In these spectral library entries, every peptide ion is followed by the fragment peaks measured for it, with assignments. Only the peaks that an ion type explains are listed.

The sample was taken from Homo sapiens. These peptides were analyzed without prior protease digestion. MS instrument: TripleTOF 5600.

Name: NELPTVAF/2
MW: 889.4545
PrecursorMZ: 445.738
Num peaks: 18
120.081 24 imm(F)
166.087 33 y1
216.096 16 a2
237.125 36 y2
244.088 39 b2
280.162 14 internal-PTV-18
298.175 16 internal-PTV
339.161 7 b3-18
357.178 58 b3
537.259 15 b5-18
555.272 7 b5
636.333 24 b6-18
647.376 8 y6
654.346 100 b6
697.383 16 a7
707.363 30 b7-18
725.382 46 b7
890.463 13 p
Match confidence: 0.98